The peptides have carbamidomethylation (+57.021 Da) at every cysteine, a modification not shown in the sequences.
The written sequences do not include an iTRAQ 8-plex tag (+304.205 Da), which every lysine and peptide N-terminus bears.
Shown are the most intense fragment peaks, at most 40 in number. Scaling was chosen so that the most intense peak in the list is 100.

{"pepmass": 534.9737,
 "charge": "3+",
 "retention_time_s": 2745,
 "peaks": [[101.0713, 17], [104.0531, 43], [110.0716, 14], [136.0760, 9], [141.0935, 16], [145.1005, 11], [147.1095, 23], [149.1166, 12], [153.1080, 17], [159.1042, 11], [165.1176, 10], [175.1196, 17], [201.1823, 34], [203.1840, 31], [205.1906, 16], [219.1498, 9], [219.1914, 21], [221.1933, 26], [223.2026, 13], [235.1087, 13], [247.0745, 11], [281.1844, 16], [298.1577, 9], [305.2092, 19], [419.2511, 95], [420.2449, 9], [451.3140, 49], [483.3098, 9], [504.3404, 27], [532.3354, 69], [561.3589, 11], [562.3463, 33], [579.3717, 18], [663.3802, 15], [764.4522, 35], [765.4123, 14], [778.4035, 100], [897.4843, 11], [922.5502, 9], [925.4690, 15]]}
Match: NIMDFVQK
Reliability: 99%
Mods: only the fixed ones
Mass error: -4.2 ppm
Matched intensity: 56%
Backbone bonds with an ion: 7 of 7
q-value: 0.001
Measured neutral mass: 1601.899 Da
Order taken from the database: none
Peak labels: Q immonium (101.0713) | M immonium (104.0531) | internal MD (247.0745) | cleaved tag (305.2092) | b1 (419.2511) | y1 (451.3140) | a2 (504.3404) | b2 (532.3354) | y2-H2O (561.3589) | y2-NH3 (562.3463) | y2 (579.3717) | b3 (663.3802) | b4 (778.4035) | b5 (925.4690)

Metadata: The material is from Capra hircus. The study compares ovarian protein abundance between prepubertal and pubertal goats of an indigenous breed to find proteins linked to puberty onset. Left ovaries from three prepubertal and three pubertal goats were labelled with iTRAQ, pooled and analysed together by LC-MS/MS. The proteins had been digested by trypsin. Measured on Q Exactive HF.